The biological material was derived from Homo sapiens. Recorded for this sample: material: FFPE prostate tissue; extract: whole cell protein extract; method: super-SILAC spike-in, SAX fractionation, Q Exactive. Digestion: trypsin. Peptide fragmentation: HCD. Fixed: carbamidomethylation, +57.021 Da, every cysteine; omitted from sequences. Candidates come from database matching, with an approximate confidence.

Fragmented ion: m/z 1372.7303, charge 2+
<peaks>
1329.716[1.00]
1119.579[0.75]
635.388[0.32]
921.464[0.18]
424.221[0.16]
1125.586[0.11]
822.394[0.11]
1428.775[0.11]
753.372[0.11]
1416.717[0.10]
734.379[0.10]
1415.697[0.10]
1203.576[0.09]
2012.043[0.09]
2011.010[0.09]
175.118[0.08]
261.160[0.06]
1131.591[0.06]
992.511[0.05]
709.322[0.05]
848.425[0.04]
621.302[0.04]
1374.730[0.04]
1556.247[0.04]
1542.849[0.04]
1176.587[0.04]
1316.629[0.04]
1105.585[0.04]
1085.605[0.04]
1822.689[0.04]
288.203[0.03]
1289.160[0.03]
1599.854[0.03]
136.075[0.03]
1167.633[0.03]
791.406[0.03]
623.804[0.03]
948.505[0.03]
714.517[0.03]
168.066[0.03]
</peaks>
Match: LFYAPAAGGPEELVPIPGNTN[Deamidated]YAILR (confidence 80%) or LFYAPAAGGPEELVPIPGN[Deamidated]TNYAILR (confidence 20%)
The peaks do not settle the modification site.
Precursor neutral mass: 2743.446 Da
Assignments for the leading candidate: 1329.716 -> y12, 1119.579 -> y10, 635.388 -> y5, 424.221 -> b3, 1125.586 -> y22 2+, 1428.775 -> y13, 734.379 -> b7, 1415.697 -> b14, 1203.576 -> b12, 2011.010 -> y19, 175.118 -> y1, 261.160 -> b2, 848.425 -> b9, 1316.629 -> b13, 288.203 -> y2, 136.075 -> immonium Y, 791.406 -> b8